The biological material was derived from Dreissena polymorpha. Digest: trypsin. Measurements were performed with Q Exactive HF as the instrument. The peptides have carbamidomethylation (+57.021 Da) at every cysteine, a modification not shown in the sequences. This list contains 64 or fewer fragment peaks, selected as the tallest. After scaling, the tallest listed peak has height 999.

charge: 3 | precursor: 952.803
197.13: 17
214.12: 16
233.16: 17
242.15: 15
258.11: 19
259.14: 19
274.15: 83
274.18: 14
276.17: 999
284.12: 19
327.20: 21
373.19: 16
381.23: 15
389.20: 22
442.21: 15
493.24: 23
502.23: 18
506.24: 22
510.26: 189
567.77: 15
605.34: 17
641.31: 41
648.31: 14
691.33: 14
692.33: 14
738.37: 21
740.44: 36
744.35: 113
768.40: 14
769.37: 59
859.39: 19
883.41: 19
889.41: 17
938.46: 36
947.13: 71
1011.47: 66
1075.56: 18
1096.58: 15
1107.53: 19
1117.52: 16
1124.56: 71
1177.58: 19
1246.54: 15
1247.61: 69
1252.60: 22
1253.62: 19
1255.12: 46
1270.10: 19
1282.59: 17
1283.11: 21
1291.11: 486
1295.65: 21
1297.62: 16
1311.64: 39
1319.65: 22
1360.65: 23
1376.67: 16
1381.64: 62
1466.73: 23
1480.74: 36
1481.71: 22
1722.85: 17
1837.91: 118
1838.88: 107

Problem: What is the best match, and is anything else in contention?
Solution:
1. [-17.0265]-QLREMQNQLQEVLEDLETERDTR (confidence 0.90)

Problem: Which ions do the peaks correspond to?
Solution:
197.13 a2
242.15 internal-QL
258.11 internal-QE
259.14 y2-NH3
274.15 y4(2+)
276.17 y2
373.19 y3-H2O
381.23 b3
389.20 y6(2+)
442.21 b7(2+)
493.24 b4-NH3
502.23 internal-TERD
506.24 b8(2+)
510.26 b4
567.77 y9(2+)
641.31 b5
691.33 b11(2+)
738.37 y12(2+)
769.37 b6
883.41 b7
889.41 y7-NH3
947.13 precursor-NH3(3+)
1011.47 b8
1107.53 b9-NH3
1117.52 y9-NH3
1124.56 b9
1246.54 y10-NH3
1252.60 b10
1282.59 b21-NH3(2+)
1291.11 b21(2+)
1376.67 y11
1381.64 b11
1480.74 b12
1722.85 b14
1837.91 b15

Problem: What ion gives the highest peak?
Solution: The peak at m/z 276.17 is the ion y2, which here means the last 2 residues (TR), charge 1+.

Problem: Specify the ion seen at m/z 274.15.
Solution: You are looking at y4(2+) at m/z 274.15, which corresponds to the last 4 residues (RDTR), charge 2+.